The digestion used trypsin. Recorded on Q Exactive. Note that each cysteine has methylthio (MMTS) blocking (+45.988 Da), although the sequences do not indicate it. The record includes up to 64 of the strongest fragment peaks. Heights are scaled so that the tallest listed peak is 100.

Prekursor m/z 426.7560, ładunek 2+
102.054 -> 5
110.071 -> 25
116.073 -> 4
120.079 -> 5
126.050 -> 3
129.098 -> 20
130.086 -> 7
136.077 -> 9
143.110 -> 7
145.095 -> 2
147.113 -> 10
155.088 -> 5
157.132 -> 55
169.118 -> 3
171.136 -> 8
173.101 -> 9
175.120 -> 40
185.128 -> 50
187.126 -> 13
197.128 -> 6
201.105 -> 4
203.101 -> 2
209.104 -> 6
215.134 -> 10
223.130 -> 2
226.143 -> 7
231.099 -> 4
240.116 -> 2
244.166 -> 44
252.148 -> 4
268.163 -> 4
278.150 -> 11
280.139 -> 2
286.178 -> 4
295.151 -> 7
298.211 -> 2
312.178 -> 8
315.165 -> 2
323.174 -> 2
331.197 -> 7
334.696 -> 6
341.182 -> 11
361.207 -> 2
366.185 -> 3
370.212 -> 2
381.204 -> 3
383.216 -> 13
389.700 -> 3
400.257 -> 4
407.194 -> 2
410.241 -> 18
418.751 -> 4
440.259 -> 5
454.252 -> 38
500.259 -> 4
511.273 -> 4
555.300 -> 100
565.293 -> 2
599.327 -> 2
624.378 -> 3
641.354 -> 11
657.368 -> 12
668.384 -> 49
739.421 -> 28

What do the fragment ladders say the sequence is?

Precursor record: m/z 426.7560 | charge 2+ | neutral mass 851.497 Da.

y series | from C-terminus | start H2O + H+ (19.018):
y1 175.120: +156.102 = R
y2 312.178: +137.058 = H
y3 383.216: +71.038 = A
y4 454.252: +71.036 = A
y5 555.300: +101.048 = T
y6 668.384: +113.084 = L/I
y7 739.421: +71.037 = A
From the final y ion to the whole peptide (MH+): 113.08 = L/I

b series, read from the N-terminus, beginning at a proton (1.007):
b2 185.128: +184.121 = possibly A + L/I
b3 298.211: +113.083 = L/I

The match is LAITAAHR (calculated mass 851.498 Da). The masses do not tell L from I, so that choice is not read from the ladders.

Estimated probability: 0.99
Peak annotations: y5 555.300, a2 157.132, b2 185.128, y6 668.384, y1 175.120, y4 454.252, y7 739.421, immonium H 110.071, y3 383.216, y5++ 278.150, y2 312.178, y2-NH3 295.151, internal AH 209.104, y6++ 334.696, internal AIT-H2O 268.163, internal AIT 286.178, y3-NH3 366.185, y7++ 370.212, y7-H2O++ 361.207, internal AAH 280.139, b3 298.211